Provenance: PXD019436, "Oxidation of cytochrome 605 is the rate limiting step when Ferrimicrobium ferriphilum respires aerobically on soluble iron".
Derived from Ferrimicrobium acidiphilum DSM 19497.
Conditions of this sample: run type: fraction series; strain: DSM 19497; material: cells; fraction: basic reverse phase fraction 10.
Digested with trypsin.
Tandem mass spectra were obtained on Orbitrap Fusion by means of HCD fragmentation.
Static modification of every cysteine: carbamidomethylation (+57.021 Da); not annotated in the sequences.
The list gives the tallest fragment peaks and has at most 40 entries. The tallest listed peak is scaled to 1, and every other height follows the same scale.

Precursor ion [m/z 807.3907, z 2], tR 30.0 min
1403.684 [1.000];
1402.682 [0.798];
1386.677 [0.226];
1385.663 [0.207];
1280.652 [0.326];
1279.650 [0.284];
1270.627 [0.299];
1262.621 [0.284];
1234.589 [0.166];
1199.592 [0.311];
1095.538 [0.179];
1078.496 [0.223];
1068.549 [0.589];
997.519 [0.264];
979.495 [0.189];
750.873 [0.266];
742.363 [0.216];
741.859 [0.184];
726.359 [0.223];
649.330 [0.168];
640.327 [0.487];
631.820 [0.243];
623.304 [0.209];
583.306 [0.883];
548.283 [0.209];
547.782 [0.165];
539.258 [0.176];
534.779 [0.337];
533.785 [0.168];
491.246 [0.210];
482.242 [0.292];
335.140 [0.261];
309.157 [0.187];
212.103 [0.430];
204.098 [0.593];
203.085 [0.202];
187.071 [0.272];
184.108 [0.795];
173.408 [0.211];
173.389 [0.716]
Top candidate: NPPAGSYHLGTIAMAN, probability 0.90
Mods: none
Bonds covered: 6 of 15
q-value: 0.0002
Protein match: Peptidyl-prolyl cis-trans isomerase (cypB, A0A0D8FTG1)
Protein's organism: Ferrimicrobium acidiphilum
Peptide ends: one end was not made by the enzyme
Matched peaks:
y2	204.098
y3	335.140
y12	1234.589
y14	1402.682
b2	212.103
b3	309.157
b11	1095.538
b13	1279.650
b13++	640.327
y2-NH3	187.071
y14-NH3	1385.663
y15-NH3++	741.859
b11-NH3	1078.496
b11-H2O++	539.258
b13-NH3	1262.621
b13-NH3++	631.820
a2	184.108
internal AM	203.085
y15-NH3++ isotope	742.363
b13 isotope	1280.652
y14-NH3 isotope	1386.677
y14 isotope	1403.684